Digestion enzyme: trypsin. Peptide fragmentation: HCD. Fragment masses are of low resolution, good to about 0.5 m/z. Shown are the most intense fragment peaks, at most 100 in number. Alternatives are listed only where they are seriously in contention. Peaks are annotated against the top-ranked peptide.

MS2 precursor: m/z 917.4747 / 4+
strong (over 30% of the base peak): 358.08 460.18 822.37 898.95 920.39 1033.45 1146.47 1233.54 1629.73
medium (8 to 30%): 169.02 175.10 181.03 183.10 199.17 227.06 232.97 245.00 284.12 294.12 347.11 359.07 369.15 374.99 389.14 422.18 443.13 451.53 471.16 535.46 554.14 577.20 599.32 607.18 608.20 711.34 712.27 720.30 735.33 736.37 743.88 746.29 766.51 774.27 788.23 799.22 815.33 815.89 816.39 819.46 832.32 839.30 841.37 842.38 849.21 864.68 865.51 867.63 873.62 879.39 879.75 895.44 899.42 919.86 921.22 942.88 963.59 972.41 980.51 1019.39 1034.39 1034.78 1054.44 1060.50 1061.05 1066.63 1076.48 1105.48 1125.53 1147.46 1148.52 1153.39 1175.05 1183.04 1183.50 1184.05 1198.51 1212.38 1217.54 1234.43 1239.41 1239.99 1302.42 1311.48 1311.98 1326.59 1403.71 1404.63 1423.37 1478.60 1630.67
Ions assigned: 1033.45 y9 | 920.39 y17-18^2 or y17-17^2 | 1233.54 y11 | 1629.73 y15 | 460.18 y4 | 822.37 y7 | 358.08 b3 | 1146.47 y10 | 1234.43 y11 iso1 | 1147.46 y10 iso1 | 175.10 y1 | 1034.39 y9 iso1 | 1630.67 y15 iso1 | 1403.71 y13 | 1183.50 y22^2 | 1404.63 y13 iso1 | 599.32 b5 | 735.33 y6 | 183.10 a2 | 879.75 y16^2 | 1019.39 b18^2 | 1076.48 b9 | 347.11 y3 | 815.33 y15^2 | 607.18 y5 | 471.16 b4 | 1217.54 b22^2 | 899.42 b8-17 | 359.07 b3 iso1 | 1423.37 b26^2
Match: LPM[+15.9949]IQLGFC[+57.0215]IIHAENGVKPEGLSLNPSQFLGDR (0.95)
PTMs: oxidation on M3 and carbamidomethylation on C9
Theoretical neutral mass: 3665.8698 Da
Precursor error: -0.0 ppm
Intensity explained: 46%
Bonds covered: 17 of 32
Neutral mass: 3665.870 Da
Order not fixed by the main ion series: L1-M3, L6-C9, H12-V17, P19-E20, G21-L22, N25-P26, G31-D32